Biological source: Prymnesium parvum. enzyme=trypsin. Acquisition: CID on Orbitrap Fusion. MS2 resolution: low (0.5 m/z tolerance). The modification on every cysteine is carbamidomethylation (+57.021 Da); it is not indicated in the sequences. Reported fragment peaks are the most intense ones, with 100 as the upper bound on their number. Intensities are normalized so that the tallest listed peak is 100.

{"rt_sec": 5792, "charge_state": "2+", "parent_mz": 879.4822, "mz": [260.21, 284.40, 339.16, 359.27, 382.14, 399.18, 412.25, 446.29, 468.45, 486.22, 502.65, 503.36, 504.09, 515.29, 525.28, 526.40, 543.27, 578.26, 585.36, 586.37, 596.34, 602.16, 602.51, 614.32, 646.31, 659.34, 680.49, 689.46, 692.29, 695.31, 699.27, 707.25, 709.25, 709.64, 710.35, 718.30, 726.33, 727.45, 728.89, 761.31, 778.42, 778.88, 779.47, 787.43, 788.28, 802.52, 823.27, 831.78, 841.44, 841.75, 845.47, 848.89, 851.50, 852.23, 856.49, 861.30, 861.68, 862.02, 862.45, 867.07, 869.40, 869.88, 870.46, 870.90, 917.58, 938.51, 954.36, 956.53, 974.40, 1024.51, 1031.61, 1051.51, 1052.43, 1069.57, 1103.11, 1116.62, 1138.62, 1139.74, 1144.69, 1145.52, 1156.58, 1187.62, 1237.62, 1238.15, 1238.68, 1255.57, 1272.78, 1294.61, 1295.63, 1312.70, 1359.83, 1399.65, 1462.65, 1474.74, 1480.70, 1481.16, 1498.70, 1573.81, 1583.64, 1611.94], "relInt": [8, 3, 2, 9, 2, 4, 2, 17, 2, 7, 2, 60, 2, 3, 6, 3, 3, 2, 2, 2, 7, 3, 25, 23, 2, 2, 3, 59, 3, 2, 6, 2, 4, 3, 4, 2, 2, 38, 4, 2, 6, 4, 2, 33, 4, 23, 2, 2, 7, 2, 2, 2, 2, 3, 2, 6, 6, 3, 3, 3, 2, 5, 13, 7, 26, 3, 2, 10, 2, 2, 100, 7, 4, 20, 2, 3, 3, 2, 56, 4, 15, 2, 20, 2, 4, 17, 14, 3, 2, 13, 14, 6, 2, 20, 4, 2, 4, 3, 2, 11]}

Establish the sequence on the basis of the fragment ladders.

The neutral mass of the precursor (m/z 879.4822, 2+) is 1756.950 Da.

For the y series, read from the C-terminus and start from water plus a proton (19.018):
y2 260.21: +241.19 = perhaps K/Q + L/I (order unknown)
y3 359.27: +99.06 = V
y4 446.29: +87.02 = S
y5 503.36: +57.07 = G
y6 602.51: +99.15 = V
y7 689.46: +86.95 = S
y8 802.52: +113.06 = L/I
y9 917.58: +115.06 = D
y10 1031.61: +114.03 = N
y11 1144.69: +113.08 = L/I
y12 1272.78: +128.09 = K/Q
y13 1359.83: +87.05 = S
y14 1474.74: +114.91 = D
y15 1573.81: +99.07 = V
How far from the last y ion to MH+? 184.15 = perhaps A + L/I, or P + S (order unknown)

b series (read from the N-terminus; start 1.007, a proton):
b ion 399.18: +398.17 = a stretch that the mass alone does not identify
b ion 614.32: +215.14 = perhaps K/Q + S, or N + T (order unknown)
b ion 727.45: +113.13 = L/I
b ion 841.44: +113.99 = N
b ion 956.53: +115.09 = D
b ion 1069.57: +113.04 = L/I
b ion 1156.58: +87.01 = S
b ion 1255.57: +98.99 = V
b ion 1312.70: +57.13 = G
b ion 1399.65: +86.95 = S
b ion 1498.70: +99.05 = V
b ion 1611.94: +113.24 = L/I
From the end of the b ladder to the whole peptide (MH+, less water): 128.01 = K/Q

What the steps support is (184.15 Da)VDS(K/Q)LNDLSVGSVL(K/Q); they leave the rest open. Each L may be isoleucine.

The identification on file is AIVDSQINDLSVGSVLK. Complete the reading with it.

184.15 = AI (calculated 184.121)
The whole peptide comes to 1756.957 Da, against 1756.950 measured.

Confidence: high
Ions assigned: 1031.61 is y10, 503.36 is y5, 689.46 is y7, 1144.69 is y11, 727.45 is b7, 787.43 is y15++, 917.58 is y9, 602.51 is y6, 614.32 is b6, 802.52 is y8, 1474.74 is y14, 1237.62 is b12-H2O, 1069.57 is b10, 446.29 is y4, 1255.57 is b12, 1156.58 is b11, 1272.78 is y12, 1359.83 is y13, 1312.70 is b13, 870.46 is precursor-H2O++, 1611.94 is b16, 956.53 is b9, 359.27 is y3, 260.21 is y2, 841.44 is b8, 1051.51 is b10-H2O, 596.34 is b6-H2O, 1399.65 is b14, 1052.43 is b10-H2O 13C, 710.35 is b7-NH3, 1480.70 is b15-H2O, 1498.70 is b15, 1145.52 is y11 13C, 399.18 is b4, 1573.81 is y15, 1138.62 is b11-H2O, 938.51 is b9-H2O, 1294.61 is b13-H2O, 680.49 is y13++, 585.36 is y6-NH3, 1139.74 is b11-H2O 13C